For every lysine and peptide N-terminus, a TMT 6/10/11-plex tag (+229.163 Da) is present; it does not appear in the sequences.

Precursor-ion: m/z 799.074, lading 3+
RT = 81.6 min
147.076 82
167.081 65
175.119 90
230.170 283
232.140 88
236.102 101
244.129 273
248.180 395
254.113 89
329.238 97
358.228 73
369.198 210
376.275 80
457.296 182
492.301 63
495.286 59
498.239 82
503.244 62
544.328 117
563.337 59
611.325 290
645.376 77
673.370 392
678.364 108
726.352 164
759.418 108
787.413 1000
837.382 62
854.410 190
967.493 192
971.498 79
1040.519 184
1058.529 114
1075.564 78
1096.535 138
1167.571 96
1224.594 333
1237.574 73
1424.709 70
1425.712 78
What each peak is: 175.119 [y1 +R], 232.140 [y2 +G], 369.198 [y3 +H], 498.239 [y4 +E], 611.325 [y5 +L], 726.352 [y6 +D], 854.410 [y7 +Q], 967.493 [y8 +L], 1096.535 [y9 +E], 1167.571 [y10 +A], 1224.594 [y11 +G], 1424.709 [y13 +SL], 329.238 [b1 +V], 457.296 [b2 +Q], 544.328 [b3 +S], 673.370 [b4 +E], 787.413 [b5 +N], 971.498 [b7 +PS], 1058.529 [b8 +S], 837.382 [y7-NH3], 1040.519 [b8-H2O], 645.376 [a4], 759.418 [a5], 230.170 [whole tag], 1425.712 [y13 isotope]
Best candidate: VQSENPSSLGAELQDLEHGR (99%)
Elemental formula: C97[13C]4H164N29[15N]O37
Theoretical neutral mass: 2394.1978 Da
Share of listed intensity explained: 74%
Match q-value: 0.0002
Protein: Solute carrier organic anion transporter family member (Oatp58Dc, Q9W269)
Residues: 2-21
Organism: Drosophila melanogaster
Residues the ladder does not order: P6-S7

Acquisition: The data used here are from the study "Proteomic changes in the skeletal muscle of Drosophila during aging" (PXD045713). Organism of origin: Drosophila melanogaster. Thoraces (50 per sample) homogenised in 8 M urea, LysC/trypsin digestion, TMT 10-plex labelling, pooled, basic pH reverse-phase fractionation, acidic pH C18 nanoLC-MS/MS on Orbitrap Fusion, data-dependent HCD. Conditions of this sample: run type: fraction series; strain: w1118; material: thorax (skeletal muscle), male; mixed conditions: age 1 week and 8 weeks; fraction: 2. Cleavage enzyme: trypsin. Precursors were fragmented using HCD; instrument: Orbitrap Fusion.